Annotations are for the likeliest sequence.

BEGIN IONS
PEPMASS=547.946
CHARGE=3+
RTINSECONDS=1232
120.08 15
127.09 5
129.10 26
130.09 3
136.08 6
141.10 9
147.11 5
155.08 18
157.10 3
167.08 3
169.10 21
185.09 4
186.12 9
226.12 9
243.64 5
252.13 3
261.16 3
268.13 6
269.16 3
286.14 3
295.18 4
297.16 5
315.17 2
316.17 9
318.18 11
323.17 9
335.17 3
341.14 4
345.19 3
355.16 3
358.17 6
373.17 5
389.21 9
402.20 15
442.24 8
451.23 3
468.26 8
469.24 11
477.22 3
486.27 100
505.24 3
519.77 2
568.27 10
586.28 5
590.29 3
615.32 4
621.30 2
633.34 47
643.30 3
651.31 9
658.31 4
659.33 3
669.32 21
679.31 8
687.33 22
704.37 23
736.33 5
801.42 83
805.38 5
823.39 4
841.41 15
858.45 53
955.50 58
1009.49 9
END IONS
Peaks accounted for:
m/z 120.08: F immonium
m/z 127.09: int. PG-CO
m/z 129.10: y1-H2O
m/z 130.09: y1-NH3
m/z 147.11: y1
m/z 155.08: int. PG
m/z 157.10: int. SP-CO
m/z 167.08: int. SP-H2O
m/z 169.10: b2-NH3
m/z 185.09: int. SP
m/z 186.12: b2
m/z 226.12: int. GPA
m/z 243.64: y5²⁺
m/z 252.13: int. PGP
m/z 261.16: y2
m/z 268.13: int. PST-H2O
m/z 286.14: int. PST
m/z 297.16: b3-H2O
m/z 315.17: b3
m/z 316.17: int. PAF
m/z 318.18: y3
m/z 323.17: int. PGPA
m/z 335.17: b7-H2O²⁺
m/z 373.17: int. SPST
m/z 389.21: y4
m/z 402.20: b4
m/z 469.24: y5-NH3
m/z 486.27: y5
m/z 519.77: y11-H2O²⁺
m/z 568.27: b6-H2O
m/z 586.28: b6
m/z 633.34: y6
m/z 659.33: a7
m/z 669.32: b7-H2O
m/z 687.33: b7
m/z 704.37: y7
m/z 801.42: y8
m/z 823.39: b9-H2O
m/z 841.41: b9
m/z 858.45: y9
m/z 955.50: y10
m/z 1009.49: b11
Assignment: GKESPSTPGPAFPAGNK
Estimated confidence: almost certain
Modifications: none
Molecular formula: C72H112N20O24
Share of listed intensity explained: 86%
From protein: Methyltransferase (SMACR_09737, A0A8S8ZEK7)
Protein positions: 20-36
Precursor neutral mass: 1640.816 Da
Residues whose order the peaks leave open: G1-K2, P5-S6

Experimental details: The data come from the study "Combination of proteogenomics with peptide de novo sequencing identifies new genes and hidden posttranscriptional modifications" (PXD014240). organism=Sordaria macrospora. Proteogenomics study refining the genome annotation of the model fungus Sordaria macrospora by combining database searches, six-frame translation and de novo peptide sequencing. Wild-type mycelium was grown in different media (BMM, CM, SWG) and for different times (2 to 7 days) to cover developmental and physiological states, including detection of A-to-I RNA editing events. Sample details: strain: R19027 (wild type); genotype: wild type; genome: PRJNA391581; material: mycelium; time: 7 days; medium: BMM liquid medium; method: trypsin digestion, pH 8. Enzymatic digestion was performed using trypsin.